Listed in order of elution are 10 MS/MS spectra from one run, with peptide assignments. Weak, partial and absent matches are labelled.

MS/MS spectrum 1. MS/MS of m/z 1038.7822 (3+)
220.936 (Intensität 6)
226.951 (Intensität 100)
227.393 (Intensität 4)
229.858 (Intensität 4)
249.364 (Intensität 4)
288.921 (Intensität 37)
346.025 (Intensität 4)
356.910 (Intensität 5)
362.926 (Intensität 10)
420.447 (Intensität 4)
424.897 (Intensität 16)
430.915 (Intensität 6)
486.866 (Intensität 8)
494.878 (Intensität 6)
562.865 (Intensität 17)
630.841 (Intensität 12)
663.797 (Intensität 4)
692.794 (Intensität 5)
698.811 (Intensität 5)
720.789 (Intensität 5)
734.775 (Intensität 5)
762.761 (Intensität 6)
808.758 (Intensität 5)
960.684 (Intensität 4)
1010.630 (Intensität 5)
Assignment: not identified
Precursor neutral mass: 3113.325 Da

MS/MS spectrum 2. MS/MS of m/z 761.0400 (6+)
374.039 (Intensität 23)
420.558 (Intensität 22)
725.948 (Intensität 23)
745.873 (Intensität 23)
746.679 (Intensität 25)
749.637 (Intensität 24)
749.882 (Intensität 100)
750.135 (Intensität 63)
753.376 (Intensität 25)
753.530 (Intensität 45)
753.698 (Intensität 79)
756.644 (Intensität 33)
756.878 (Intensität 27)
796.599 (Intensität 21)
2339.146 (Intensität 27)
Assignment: unknown
Precursor neutral mass: 4560.196 Da

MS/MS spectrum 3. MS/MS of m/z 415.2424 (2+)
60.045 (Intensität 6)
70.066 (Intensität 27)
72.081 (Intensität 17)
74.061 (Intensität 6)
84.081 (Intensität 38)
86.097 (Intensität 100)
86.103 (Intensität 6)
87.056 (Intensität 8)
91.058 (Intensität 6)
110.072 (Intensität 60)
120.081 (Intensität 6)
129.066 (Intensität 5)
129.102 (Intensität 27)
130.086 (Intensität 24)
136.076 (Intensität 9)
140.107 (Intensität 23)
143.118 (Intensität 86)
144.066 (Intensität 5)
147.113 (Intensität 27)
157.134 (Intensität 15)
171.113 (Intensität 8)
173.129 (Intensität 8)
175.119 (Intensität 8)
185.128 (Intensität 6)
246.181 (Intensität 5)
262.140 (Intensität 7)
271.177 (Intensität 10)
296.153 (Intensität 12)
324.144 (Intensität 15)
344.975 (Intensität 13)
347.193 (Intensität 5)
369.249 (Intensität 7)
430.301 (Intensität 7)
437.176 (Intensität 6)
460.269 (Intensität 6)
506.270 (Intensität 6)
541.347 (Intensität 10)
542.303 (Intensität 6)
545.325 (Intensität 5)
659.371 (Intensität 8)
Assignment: not identified
Precursor neutral mass: 828.470 Da

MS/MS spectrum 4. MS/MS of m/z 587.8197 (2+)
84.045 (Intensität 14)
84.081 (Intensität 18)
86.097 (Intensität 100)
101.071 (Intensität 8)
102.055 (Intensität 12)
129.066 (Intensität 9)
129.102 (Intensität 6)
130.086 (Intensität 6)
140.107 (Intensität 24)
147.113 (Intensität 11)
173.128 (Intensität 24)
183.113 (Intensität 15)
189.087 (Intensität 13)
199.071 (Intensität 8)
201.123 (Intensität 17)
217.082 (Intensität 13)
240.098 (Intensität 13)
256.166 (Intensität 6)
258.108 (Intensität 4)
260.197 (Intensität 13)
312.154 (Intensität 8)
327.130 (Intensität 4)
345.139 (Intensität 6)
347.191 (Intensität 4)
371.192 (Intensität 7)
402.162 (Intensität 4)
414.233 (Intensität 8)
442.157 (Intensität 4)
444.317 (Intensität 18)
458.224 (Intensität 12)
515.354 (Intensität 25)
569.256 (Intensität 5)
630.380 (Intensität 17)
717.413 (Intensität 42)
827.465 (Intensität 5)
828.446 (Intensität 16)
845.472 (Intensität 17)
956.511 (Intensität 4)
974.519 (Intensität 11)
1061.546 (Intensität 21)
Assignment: no confident match
Precursor neutral mass: 1173.625 Da

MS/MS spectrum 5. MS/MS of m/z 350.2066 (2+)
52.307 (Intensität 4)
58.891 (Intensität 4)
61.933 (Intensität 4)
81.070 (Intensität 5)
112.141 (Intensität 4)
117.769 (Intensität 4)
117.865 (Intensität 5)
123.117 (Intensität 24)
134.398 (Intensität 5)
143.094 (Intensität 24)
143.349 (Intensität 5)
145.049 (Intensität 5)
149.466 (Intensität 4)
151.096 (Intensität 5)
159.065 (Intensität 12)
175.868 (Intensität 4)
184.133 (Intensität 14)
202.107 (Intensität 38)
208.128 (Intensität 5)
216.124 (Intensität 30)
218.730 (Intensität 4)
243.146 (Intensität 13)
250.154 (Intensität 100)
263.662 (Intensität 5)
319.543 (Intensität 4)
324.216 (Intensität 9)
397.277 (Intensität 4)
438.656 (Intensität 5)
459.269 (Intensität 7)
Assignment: no peptide assigned
Precursor neutral mass: 698.399 Da

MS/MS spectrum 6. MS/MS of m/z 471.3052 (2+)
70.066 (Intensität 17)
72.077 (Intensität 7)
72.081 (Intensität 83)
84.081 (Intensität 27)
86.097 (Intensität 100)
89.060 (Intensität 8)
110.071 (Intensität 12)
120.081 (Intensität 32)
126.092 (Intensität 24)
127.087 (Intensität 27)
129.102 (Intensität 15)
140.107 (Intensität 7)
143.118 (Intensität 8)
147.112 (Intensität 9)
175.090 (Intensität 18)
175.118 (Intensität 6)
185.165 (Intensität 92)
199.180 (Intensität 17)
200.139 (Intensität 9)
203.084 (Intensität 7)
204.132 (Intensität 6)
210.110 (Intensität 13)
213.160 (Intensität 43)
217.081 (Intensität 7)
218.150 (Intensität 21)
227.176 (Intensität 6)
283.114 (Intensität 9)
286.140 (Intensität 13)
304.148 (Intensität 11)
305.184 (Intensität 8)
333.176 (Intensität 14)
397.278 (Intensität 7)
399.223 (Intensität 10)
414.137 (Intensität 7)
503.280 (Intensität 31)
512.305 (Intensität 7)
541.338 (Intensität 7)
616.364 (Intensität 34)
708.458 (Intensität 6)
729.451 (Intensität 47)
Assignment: VLLLK[Acetyl]DAK (98%)
Formula: C44H80N10O12
Share of listed intensity explained: 74%
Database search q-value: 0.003
Precursor neutral mass: 940.596 Da
Ions assigned: 86.097 (L/I immonium), 185.165 (a2), 72.081 (V immonium), 729.451 (y6), 213.160 (b2), 616.364 (y5), 503.280 (y4), 84.081 (K-NH3 immonium), 126.092 (K(ac)-NH3 immonium), 218.150 (y2), 199.180 (internal LL-CO), 129.102 (y1-H2O), 333.176 (y3), 286.140 (internal K[Acetyl]D), 399.223 (internal LK[Acetyl]D), 147.112 (y1), 200.139 (y2-H2O), 143.118 (K(ac) immonium), 512.305 (internal LLK[Acetyl]D), 397.278 (internal LLK[Acetyl]), 227.176 (internal LL)

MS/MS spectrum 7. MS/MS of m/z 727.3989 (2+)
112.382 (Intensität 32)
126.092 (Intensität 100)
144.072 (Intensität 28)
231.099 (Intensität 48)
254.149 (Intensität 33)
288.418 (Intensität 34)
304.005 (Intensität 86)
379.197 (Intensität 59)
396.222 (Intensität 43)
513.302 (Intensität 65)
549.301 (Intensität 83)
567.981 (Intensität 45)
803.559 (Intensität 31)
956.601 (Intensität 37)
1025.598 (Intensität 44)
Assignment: TETPPPLASLNVSK (60%) / none of these (40%)
Precursor neutral mass: 1452.783 Da
Ions assigned: 513.302 (y10²⁺), 231.099 (b2), 1025.598 (y10)

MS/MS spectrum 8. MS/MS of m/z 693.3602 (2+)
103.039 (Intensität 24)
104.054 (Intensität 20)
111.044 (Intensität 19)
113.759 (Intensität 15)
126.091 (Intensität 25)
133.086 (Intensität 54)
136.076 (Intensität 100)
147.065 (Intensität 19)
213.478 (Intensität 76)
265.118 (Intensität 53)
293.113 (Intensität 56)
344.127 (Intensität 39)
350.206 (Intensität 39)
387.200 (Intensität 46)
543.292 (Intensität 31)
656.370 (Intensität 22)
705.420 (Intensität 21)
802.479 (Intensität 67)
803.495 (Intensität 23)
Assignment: YEYQPFAGK[Acetyl]IK (50%) / YEYQPFAGKIK[Acetyl] (15%) / none of these (35%)
Positional isomers that this scan does not fully resolve.
Precursor neutral mass: 1384.706 Da
Ions assigned, taking the likeliest candidate: 136.076 (Y immonium), 802.479 (y7), 293.113 (b2), 265.118 (a2), 543.292 (internal PFAGK[Acetyl]), 126.091 (K(ac)-NH3 immonium), 705.420 (y6)

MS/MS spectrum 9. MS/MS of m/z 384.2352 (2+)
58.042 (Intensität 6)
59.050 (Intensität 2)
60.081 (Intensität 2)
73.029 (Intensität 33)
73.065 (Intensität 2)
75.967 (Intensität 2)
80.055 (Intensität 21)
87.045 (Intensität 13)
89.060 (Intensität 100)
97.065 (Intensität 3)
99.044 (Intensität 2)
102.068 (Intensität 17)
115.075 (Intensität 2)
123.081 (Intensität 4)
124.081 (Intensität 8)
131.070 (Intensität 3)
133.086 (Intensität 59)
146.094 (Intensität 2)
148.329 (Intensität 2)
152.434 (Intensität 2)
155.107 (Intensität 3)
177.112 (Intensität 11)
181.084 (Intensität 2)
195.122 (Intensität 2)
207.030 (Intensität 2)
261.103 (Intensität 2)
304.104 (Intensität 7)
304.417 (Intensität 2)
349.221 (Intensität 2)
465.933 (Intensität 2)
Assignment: unknown
Precursor neutral mass: 766.456 Da

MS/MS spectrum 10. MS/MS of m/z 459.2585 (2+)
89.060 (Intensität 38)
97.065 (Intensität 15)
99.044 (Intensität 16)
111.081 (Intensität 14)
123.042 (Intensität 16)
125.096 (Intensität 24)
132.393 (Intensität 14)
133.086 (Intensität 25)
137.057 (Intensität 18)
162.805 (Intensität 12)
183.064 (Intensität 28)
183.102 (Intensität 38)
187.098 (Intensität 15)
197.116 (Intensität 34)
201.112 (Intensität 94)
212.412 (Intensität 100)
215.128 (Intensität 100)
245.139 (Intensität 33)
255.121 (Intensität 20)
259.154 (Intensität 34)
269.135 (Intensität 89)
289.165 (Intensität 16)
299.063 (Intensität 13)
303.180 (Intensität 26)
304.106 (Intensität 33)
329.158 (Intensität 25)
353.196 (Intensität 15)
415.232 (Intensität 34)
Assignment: unidentified
Precursor neutral mass: 916.502 Da

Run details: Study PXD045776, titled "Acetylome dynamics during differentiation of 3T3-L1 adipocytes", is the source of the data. The biological source of the sample is Mus musculus. Sample conditions: strain: 3T3-L1; material: differentiating adipocyte cells; extract: acetyl-lysine peptide immunoaffinity enrichment. The proteins underwent trypsin digestion. Instrument of acquisition: Q Exactive HF.